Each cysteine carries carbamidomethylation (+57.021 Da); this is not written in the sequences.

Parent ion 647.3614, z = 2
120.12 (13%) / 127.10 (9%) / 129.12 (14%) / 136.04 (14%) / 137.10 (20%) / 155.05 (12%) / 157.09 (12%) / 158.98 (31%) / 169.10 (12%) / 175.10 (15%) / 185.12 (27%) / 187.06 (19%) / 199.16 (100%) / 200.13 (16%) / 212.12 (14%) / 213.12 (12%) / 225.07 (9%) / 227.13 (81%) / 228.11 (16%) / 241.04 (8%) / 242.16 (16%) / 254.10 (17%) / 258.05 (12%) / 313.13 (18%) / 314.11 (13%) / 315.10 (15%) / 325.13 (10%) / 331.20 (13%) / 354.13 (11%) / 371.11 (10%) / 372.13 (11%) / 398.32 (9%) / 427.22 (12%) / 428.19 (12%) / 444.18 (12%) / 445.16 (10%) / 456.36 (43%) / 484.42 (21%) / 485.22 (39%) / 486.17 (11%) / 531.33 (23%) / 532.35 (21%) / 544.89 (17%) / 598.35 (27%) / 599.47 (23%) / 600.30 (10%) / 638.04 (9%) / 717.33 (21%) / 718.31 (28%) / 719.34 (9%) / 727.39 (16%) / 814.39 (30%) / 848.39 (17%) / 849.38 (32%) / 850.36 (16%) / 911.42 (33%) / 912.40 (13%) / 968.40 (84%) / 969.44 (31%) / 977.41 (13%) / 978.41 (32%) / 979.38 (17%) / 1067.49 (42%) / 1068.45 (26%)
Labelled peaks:
y1 +K(+8.01): 155.05
y2 +S: 242.16
y3 +A: 313.13
y4 +D: 428.19
y5 +G: 485.22
y6 +I: 598.35
y7 +E: 727.39
y8 +S: 814.39
y9 +P: 911.42
y9++: 456.36
y10 +G: 968.40
y11 +V: 1067.49
b2 +IL: 227.13
y1-H2O: 137.10
y2-NH3: 225.07
b9-H2O: 848.39
a2: 199.16
y5 M+1: 486.17
y9 M+1: 912.40
y10 M+1: 969.44
y11 M+1: 1068.45
Top candidate: ILVGPSEIGDASK(+8.01)
Certainty: very strong, 99%
Also possible: -
Elemental formula: C50[13C]6H96N12[15N]2O20
Monoisotopic mass: 1292.7067 Da
Mass error: +1.2 ppm
Bonds covered: 11 of 12
Source protein: Filamin-C (FLNC, Q14315)
Residues: 2031-2043
Organism: Homo sapiens
Precursor neutral mass: 1292.708 Da
Order not shown by the fragments: none

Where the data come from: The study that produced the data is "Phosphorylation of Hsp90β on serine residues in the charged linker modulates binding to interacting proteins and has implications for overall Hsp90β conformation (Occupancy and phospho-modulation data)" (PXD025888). Taxon: Homo sapiens. The measurements were made on Orbitrap Fusion. Expect fragment mass errors of up to 0.5 m/z.